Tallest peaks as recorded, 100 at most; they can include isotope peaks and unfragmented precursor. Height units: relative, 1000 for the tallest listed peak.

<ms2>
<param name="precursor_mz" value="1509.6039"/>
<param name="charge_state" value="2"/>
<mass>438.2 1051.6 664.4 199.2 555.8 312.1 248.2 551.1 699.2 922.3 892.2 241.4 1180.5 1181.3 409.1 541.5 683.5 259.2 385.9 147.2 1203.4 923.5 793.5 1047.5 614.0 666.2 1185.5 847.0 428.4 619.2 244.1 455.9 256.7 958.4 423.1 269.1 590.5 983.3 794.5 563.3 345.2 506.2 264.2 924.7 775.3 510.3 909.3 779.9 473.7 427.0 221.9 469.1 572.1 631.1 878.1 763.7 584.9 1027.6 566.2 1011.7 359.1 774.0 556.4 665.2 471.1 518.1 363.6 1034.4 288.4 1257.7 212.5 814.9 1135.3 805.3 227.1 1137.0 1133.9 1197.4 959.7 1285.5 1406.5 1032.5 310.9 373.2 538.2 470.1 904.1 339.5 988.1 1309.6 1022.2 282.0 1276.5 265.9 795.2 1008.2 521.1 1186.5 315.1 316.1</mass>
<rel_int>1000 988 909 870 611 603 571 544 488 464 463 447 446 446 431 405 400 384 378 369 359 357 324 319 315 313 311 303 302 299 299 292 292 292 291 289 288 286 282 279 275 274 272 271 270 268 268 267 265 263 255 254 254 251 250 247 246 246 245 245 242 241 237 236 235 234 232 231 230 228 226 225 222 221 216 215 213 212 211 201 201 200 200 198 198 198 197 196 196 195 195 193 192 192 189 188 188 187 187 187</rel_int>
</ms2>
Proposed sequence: not identified
Observed mass: 3017.193 Da

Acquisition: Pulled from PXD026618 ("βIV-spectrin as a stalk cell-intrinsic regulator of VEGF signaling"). Derived from Mus musculus. The spectra were recorded on Orbitrap Fusion Lumos. Fragment m/z values are accurate only to about 0.5.